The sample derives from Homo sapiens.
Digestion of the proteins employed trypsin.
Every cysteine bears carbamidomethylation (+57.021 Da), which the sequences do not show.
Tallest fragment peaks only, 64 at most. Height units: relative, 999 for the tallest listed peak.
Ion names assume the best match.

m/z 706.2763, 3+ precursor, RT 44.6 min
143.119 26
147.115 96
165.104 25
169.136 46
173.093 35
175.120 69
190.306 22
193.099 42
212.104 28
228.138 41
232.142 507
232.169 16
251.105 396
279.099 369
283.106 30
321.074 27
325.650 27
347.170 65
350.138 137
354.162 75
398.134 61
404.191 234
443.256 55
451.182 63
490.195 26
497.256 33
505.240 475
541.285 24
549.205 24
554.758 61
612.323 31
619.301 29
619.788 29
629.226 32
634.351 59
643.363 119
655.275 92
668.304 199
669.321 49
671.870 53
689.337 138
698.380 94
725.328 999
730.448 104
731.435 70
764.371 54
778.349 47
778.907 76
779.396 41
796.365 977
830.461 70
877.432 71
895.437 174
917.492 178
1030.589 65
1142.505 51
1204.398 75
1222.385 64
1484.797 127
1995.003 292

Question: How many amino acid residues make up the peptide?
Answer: Residues: 19.

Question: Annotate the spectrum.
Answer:
- 173.093: internal AT
- 175.120: y1+
- 228.138: internal VAG
- 232.142: y2+
- 251.105: a2+
- 279.099: b2+
- 321.074: internal CC
- 325.650: y6-H2O++
- 347.170: y3+
- 350.138: b3+
- 354.162: y7-H2O++
- 404.191: y4+
- 451.182: b4+
- 490.195: b5-H2O+
- 505.240: y5+
- 655.275: b6+
- 668.304: y6+
- 725.328: y7+
- 778.349: y8-H2O+
- 796.365: y8+
- 877.432: y9-H2O+
- 895.437: y9+
- 1142.505: y11+
- 1204.398: b10-H2O+

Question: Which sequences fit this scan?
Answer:
  DYATGFCCSCVAGYTGN(+0.98)GR (confidence 99%)

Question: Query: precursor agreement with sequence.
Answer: Computed m/z 706.2768, giving -0.7 ppm error.

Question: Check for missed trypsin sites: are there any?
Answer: It has none.

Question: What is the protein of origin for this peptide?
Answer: Nidogen-1 (NID1, P14543), residues 405 to 423.

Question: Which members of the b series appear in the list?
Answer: b2, b3, b4 and b6.